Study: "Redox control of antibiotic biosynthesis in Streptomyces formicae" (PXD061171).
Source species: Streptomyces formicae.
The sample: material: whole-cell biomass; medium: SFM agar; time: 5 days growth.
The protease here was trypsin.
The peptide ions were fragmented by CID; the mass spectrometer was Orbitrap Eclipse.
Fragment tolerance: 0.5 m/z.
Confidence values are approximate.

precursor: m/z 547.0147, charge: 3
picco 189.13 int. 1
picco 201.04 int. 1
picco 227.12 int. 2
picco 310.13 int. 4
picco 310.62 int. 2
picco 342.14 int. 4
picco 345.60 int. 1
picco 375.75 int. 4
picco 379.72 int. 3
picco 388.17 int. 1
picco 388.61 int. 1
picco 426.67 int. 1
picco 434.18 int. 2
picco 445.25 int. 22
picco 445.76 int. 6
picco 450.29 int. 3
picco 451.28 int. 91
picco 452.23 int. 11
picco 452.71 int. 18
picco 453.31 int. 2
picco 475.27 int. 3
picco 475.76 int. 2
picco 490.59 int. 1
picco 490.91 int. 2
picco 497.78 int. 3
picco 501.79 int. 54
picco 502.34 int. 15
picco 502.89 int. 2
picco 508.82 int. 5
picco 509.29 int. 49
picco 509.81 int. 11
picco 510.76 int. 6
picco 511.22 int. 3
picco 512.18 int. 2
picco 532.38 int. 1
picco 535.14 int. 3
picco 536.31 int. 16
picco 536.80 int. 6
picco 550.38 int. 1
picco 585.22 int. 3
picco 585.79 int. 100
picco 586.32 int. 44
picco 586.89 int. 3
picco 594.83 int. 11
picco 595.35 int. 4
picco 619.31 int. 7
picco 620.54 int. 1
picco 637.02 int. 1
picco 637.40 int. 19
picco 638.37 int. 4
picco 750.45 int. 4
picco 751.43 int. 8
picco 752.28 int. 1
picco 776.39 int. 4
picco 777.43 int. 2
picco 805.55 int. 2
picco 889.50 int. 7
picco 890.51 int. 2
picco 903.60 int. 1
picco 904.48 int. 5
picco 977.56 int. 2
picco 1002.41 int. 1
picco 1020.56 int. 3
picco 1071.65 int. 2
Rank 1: [+304.2071]-EGLTAIISVK[+304.2071] (secure)
Error: +0.6 ppm
Explained intensity: 65%
Bonds covered: 4 of 9
Protein: DNA gyrase subunit B (gyrB, A0ABY3WC08)
Protein positions: 369-378
Species: Streptomyces formicae
Precursor neutral mass: 1638.022 Da
Order taken from the database: E1-A5, S8-V9
Peak identities: 451.28 [y1] | 637.40 [y3] | 750.45 [y4] | 375.75 [y4++] | 776.39 [b5] | 889.50 [b6] | 445.25 [b6++] | 501.79 [b7++] | 619.31 [y3-H2O] | 509.29 [y7-H2O++] | 379.72 [b5-H2O++] | 536.31 [b8-H2O++] | 585.79 [b9-H2O++] | 452.23 [y1 M+1] | 638.37 [y3 M+1] | 777.43 [b5 M+1] | 890.51 [b6 M+1]